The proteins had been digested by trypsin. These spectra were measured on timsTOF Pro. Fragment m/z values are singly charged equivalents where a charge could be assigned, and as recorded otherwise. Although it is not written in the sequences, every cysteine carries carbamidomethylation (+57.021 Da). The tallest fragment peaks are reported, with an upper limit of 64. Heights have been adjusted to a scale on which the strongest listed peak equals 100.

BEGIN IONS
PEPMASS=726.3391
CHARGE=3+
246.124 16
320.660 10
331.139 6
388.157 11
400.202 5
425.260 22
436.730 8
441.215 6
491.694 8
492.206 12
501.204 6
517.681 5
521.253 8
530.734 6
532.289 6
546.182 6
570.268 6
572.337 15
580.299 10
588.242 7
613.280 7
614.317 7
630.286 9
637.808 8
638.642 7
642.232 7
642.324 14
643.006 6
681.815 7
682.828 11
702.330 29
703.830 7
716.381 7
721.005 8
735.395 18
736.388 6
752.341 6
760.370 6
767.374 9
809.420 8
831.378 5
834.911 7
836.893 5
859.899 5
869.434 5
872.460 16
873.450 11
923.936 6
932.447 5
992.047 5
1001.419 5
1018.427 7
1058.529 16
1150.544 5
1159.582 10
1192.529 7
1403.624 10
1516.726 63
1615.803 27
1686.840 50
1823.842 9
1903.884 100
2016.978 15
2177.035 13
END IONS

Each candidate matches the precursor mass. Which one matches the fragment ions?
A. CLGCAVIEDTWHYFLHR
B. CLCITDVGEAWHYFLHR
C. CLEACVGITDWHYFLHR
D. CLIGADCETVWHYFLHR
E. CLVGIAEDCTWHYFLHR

Answer: A
b and y ions matched in the spectrum: 19 for A, 8 for B, 9 for C, 9 for D and 11 for E.

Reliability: 99%
Assignments:
mz,ion
425.260,y3
572.337,y4
735.395,y5
872.460,y6
436.730,y6^2
1058.529,y7
1159.582,y8
580.299,y8^2
637.808,y9^2
1403.624,y10
702.330,y10^2
1516.726,y11
1615.803,y12
1686.840,y13
923.936,y14^2
1903.884,y15
2016.978,y16
331.139,b3
1018.427,b9
521.253,y7-NH3^2
834.911,y13-H2O^2
246.124,a2